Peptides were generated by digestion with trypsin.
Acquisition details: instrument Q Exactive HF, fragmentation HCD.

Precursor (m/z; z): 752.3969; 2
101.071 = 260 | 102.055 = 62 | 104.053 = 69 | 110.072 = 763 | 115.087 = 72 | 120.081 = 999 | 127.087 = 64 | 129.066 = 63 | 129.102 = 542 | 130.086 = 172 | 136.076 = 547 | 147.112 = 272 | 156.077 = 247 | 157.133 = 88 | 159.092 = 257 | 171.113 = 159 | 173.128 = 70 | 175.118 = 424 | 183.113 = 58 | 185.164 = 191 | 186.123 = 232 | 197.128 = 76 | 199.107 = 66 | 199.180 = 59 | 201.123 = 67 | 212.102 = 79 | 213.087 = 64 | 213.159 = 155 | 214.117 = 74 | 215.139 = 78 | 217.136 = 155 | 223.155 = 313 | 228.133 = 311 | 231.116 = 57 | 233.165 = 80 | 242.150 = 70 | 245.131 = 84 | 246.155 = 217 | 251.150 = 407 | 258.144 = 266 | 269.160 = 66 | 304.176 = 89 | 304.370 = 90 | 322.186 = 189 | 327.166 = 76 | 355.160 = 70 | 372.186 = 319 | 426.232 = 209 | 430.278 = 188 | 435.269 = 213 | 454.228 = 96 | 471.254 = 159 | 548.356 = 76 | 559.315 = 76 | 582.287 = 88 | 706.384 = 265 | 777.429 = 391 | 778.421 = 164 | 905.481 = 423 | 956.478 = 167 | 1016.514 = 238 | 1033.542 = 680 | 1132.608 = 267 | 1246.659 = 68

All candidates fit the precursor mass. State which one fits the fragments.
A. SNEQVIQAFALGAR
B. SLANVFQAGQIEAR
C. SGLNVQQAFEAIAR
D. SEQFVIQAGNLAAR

Result: C, SGLNVQQAFEAIAR. Number of matched b and y ions: 2 for A, 4 for B, 13 for C and 3 for D.

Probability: 0.99
Fragment ions: 101.071 is Imm-Q | 102.055 is Imm-E | 120.081 is Imm-F | 171.113 is int GL | 175.118 is y1 | 186.123 is int NV-CO | 214.117 is int NV | 228.133 is int LN | 246.155 is y2 | 258.144 is b3 | 355.160 is b4-NH3 | 372.186 is b4 | 430.278 is y4 | 454.228 is b5-NH3 | 471.254 is b5 | 559.315 is y5 | 582.287 is b6-NH3 | 706.384 is y6 | 777.429 is y7 | 905.481 is y8 | 1016.514 is y9-NH3 | 1033.542 is y9 | 1132.608 is y10 | 1246.659 is y11